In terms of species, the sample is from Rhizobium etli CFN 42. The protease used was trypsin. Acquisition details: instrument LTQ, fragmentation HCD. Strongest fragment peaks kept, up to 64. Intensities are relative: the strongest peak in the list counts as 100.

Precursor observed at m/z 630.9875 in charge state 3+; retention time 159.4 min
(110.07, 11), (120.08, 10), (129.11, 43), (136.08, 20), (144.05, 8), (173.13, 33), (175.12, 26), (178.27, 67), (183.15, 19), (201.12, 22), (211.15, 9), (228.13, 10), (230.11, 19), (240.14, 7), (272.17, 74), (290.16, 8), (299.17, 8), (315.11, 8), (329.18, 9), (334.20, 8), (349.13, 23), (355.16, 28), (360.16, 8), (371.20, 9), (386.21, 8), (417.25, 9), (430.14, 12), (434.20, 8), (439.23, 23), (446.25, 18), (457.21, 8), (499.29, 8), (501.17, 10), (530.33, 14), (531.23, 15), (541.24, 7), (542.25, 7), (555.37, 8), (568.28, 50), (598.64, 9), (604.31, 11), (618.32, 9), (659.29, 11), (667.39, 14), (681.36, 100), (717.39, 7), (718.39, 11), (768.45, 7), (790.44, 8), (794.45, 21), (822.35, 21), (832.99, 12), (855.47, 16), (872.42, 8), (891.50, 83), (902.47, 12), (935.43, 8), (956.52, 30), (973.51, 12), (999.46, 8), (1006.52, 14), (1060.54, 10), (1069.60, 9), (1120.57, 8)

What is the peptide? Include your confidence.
{"PPFDMAYITSTHLLER": "99%"}

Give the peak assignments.
  110.07 imm H
  120.08 imm F
  136.08 imm Y
  175.12 y1
  334.20 y5(2+)
  417.25 y3
  457.21 b4
  530.33 y4
  598.64 y15(3+)
  659.29 b6
  667.39 y5
  768.45 y6
  822.35 b7
  855.47 y7
  935.43 b8
  956.52 y8
  1069.60 y9